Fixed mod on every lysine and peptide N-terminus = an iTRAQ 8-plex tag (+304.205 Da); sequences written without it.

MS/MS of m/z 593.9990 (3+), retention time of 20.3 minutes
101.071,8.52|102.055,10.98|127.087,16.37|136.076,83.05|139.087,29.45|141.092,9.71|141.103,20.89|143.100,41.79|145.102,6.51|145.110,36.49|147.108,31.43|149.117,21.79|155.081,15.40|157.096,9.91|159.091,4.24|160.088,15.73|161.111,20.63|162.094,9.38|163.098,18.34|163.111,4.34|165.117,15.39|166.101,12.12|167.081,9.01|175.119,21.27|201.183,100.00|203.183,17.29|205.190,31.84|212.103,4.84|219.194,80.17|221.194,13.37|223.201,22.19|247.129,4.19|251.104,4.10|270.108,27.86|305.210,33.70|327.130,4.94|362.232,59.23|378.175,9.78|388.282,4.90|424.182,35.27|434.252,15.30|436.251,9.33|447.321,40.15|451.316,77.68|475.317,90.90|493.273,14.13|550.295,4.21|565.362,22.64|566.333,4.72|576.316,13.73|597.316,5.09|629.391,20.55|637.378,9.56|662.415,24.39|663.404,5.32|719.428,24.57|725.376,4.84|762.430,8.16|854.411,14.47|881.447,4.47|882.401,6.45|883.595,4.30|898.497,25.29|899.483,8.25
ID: GLPGPGDYGPNK, high, 99%
Chemical formula: C66[13C]14H126N20[15N]2O23; Calculated mass: 1778.9777 Da; Source protein: Non-POU domain containing, octamer-binding (A0A3Q1FW23); Protein positions: 424-435
Labelled peaks: 136.076 imm Y | 212.103 internal GPG | 270.108 internal PGD | 305.210 tag ion | 327.130 internal GPGD | 362.232 b1 | 424.182 internal PGPGD | 447.321 a2 | 451.316 y1 | 475.317 b2 | 565.362 y2 | 629.391 b4 | 662.415 y3 | 719.428 y4 | 898.497 b7

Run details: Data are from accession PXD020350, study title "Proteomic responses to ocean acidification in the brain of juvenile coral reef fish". The sample was obtained from Acanthochromis polyacanthus. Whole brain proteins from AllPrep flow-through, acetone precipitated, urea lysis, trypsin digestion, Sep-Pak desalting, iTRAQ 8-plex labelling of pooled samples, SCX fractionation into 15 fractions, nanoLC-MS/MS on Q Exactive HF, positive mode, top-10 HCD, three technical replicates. Sample details: material: whole brain; time: juvenile, 5 weeks old; extract: protein, tryptic peptides, SCX fractionated; mixed channels: control and elevated CO2 (short-term, long-term, inter-generational) for sensitive and tolerant parental phenotypes. The proteins had been digested by trypsin. The measurements were made on Q Exactive HF.